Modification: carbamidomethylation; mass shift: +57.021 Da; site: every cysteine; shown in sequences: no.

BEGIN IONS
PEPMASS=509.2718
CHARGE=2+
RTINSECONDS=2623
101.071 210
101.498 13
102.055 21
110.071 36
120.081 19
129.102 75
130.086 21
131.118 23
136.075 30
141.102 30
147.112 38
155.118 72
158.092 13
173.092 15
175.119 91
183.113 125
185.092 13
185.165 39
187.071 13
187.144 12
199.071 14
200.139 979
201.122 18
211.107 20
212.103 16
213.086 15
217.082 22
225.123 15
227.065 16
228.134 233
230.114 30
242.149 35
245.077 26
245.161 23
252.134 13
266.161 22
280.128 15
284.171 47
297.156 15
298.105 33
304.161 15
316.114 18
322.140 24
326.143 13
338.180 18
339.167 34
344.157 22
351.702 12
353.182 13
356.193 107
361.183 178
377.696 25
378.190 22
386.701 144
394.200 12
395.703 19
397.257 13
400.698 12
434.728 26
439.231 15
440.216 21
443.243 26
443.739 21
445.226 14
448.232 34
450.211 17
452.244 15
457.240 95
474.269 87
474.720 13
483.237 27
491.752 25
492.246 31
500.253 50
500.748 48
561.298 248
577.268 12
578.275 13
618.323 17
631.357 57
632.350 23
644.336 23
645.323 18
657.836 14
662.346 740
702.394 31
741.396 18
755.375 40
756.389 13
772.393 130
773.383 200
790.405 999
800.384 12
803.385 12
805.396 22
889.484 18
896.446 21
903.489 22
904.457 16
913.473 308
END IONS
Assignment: NLQTSLGER (99%)
Modified residues: none
Chemical formula: C41H72N14O16
Mass error: +3.9 ppm
Matched intensity: 73%
Bonds covered: 8 of 8
Precursor neutral mass: 1016.529 Da
Peak identities: 101.071 is Q immonium | 102.055 is E immonium | 158.092 is y1-NH3 | 175.119 is y1 | 183.113 is int. SL-H2O | 187.071 is int. GE | 200.139 is a2 | 201.122 is int. SL | 211.107 is b2-NH3 | 212.103 is int. QT-H2O | 228.134 is b2 | 230.114 is int. QT | 242.149 is int. LQ | 304.161 is y2 | 338.180 is b3-H2O | 339.167 is b3-NH3 | 344.157 is y3-NH3 | 356.193 is b3 | 361.183 is y3 | 386.701 is y7-H2O++ | 395.703 is y7++ | 439.231 is b4-H2O | 440.216 is b4-NH3 | 443.243 is y8-H2O++ | 443.739 is y8-NH3++ | 452.244 is y8++ | 457.240 is b4 | 474.269 is y4 | 561.298 is y5 | 644.336 is y6-H2O | 645.323 is y6-NH3 | 662.346 is y6 | 772.393 is y7-H2O | 773.383 is y7-NH3 | 790.405 is y7 | 903.489 is y8
Likely co-fragmented peptide: EDAASFIHK [z=2] - 147.112 is y1 | 245.077 is b2 | 284.171 is y2 | 316.114 is b3 | 397.257 is y3 | 631.357 is y5 | 702.394 is y6

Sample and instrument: Proteins were digested with trypsin. Instrument and fragmentation method: Orbitrap Exploris 480, HCD.